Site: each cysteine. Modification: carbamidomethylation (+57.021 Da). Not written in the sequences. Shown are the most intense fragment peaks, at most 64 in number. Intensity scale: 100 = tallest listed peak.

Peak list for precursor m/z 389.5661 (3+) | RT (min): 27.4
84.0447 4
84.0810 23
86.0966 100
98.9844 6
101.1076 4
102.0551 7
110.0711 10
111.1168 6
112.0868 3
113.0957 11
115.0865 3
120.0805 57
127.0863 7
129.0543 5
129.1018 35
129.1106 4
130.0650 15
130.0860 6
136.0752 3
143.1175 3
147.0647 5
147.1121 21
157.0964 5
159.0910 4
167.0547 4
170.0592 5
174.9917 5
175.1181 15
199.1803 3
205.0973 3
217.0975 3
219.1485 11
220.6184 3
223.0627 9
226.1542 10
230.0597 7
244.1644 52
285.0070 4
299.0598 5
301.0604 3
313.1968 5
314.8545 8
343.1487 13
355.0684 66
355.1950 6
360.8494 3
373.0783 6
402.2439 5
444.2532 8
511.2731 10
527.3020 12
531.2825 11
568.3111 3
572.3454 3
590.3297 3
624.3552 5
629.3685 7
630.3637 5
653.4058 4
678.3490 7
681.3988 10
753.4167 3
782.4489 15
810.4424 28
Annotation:
86.0966 → L/I immonium
244.1644 → y2
129.1018 → y1-H2O
84.0810 → K-NH3 immonium
147.1121 → y1
527.3020 → y10++
681.3988 → b7
226.1542 → y2-H2O
102.0551 → E immonium
130.0860 → y1-NH3
355.1950 → y3-H2O
313.1968 → int GVR
653.4058 → a7
101.1076 → K immonium
84.0447 → E-H2O immonium
112.0868 → R-NH3 immonium
143.1175 → a2
Peptide: LGVRPASIEPK, strong, 90%
Chemical formula: C52H91N15O15; Theoretical neutral mass: 1165.6819 Da; Error: -4.7 ppm; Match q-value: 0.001; From protein: Cysteine--tRNA ligase (cysS, A0A0K2GIP6); Location: 103-113; Observed mass: 1165.676 Da; Order not fixed by the main ion series: G2-S7, I8-E9

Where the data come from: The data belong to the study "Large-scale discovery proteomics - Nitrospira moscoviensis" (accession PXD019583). The sample originates from Nitrospira moscoviensis. Cleavage enzyme: trypsin. Spectra were acquired on Q Exactive.